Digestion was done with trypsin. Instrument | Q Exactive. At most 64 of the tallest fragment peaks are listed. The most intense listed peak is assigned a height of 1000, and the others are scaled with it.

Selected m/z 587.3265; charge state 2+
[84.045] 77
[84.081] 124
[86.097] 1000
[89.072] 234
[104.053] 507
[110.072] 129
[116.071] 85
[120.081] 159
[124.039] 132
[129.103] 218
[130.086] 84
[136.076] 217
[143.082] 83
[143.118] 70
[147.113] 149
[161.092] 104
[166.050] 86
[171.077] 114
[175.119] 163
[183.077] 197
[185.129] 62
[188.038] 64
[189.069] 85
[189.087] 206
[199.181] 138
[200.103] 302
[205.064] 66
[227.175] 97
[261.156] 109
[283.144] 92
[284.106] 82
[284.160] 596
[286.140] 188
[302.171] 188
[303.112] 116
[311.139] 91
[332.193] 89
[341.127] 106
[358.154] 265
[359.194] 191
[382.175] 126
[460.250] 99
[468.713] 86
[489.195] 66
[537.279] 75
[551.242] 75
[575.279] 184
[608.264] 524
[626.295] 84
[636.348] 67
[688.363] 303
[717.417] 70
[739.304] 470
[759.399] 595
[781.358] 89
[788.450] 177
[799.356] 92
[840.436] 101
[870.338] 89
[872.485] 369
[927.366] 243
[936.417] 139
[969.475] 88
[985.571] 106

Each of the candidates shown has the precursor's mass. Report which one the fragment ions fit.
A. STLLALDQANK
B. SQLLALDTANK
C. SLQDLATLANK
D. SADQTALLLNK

(A)
b and y ions that find a matching peak: 11 for A, 3 for B, 3 for C and 2 for D.

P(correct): 0.99
Explained peaks:
84.045,imm Q-NH3
84.081,imm K-NH3
86.097,imm L/I
129.103,y1-H2O
130.086,y1-NH3
147.113,y1
161.092,a2
171.077,b2-H2O
189.087,b2
261.156,y2
284.160,b3-H2O
302.171,b3
332.193,y3
460.250,y4
575.279,y5
688.363,y6
759.399,y7
872.485,y8
985.571,y9